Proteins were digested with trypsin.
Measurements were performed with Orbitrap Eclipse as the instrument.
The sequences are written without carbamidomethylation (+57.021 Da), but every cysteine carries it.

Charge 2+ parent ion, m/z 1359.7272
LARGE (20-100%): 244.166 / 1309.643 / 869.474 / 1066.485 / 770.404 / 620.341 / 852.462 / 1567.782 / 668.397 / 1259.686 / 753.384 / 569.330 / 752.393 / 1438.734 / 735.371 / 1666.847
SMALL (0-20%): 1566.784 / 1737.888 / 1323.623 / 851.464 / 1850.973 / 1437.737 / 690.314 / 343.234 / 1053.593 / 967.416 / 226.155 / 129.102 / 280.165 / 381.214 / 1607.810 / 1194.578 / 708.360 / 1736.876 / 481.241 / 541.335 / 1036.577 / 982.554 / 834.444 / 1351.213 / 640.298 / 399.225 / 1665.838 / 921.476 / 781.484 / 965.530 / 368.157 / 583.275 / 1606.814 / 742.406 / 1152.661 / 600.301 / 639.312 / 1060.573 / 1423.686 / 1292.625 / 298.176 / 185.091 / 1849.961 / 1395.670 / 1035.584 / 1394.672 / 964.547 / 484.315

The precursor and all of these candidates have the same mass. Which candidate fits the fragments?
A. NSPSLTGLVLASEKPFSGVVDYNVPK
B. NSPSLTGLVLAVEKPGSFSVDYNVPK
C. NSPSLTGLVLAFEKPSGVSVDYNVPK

Answer: B
The b and y ions that match come to 13 for A, 18 for B and 14 for C.

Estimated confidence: high, 99%
Peak labels: 129.10 y1-H2O, 185.09 int. SP, 226.16 y2-H2O, 244.17 y2, 280.17 int. PSL-H2O, 298.18 int. PSL, 343.23 y3, 368.16 b4-H2O, 399.23 int. PSLT, 481.24 b5-H2O, 569.33 int. PSLTGL, 583.28 b6-NH3, 600.30 b6, 620.34 y5, 639.31 b7-H2O, 640.30 b7-NH3, 735.37 y6, 742.41 a8, 752.39 b8-H2O, 753.38 b8-NH3, 770.40 b8, 834.44 y7, 851.46 b9-H2O, 869.47 b9, 921.48 y8, 964.55 b10-H2O, 965.53 b10-NH3, 982.55 b10, 1035.58 b11-H2O, 1036.58 b11-NH3, 1053.59 b11, 1152.66 b12, 1194.58 y11-H2O, 1292.63 y12-NH3, 1309.64 y12, 1351.21 prec-NH3++, 1437.74 y13, 1438.73 y13 isotope, 1566.78 y14, 1567.78 y14 isotope, 1665.84 y15, 1666.85 y15 isotope, 1736.88 y16, 1737.89 y16 isotope, 1849.96 y17, 1850.97 y17 isotope